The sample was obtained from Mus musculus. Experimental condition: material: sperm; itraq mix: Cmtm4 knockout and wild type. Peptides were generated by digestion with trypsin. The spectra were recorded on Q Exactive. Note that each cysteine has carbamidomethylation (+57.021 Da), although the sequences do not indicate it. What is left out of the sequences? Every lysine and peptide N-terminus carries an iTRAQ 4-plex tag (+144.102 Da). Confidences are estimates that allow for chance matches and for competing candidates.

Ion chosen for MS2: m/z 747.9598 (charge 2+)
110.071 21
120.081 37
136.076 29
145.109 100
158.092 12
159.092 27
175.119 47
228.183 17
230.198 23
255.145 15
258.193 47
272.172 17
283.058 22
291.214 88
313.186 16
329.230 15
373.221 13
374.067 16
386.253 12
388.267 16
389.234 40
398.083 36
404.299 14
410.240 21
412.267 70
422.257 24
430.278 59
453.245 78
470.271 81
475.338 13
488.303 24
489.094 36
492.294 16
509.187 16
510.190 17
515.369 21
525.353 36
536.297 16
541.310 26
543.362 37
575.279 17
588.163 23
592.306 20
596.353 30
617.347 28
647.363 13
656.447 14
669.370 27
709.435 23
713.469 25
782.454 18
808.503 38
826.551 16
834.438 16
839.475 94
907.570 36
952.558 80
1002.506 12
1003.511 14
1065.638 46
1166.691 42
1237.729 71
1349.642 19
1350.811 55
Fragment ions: 145.109 (whole tag) | 158.092 (y1-NH3) | 175.119 (y1) | 230.198 (a1) | 258.193 (b1) | 313.186 (int(LQA)) | 329.230 (b2) | 373.221 (y3) | 410.240 (int(LQAP)) | 412.267 (b3-H2O) | 430.278 (b3) | 453.245 (y4-NH3) | 470.271 (y4) | 515.369 (a4) | 525.353 (b4-H2O) | 541.310 (y5) | 543.362 (b4) | 656.447 (b5) | 669.370 (y6) | 713.469 (b6) | 782.454 (y7) | 826.551 (b7) | 839.475 (y8) | 952.558 (y9) | 1065.638 (y10) | 1166.691 (y11) | 1237.729 (y12)
Peptide: LATLLGLQAPPTR - 0.98
Error: -0.1 ppm
Source protein: Eukaryotic translation initiation factor 3 subunit A (Eif3a, P23116)
Protein positions: 355-367
Residues whose order the peaks leave open: P11-T12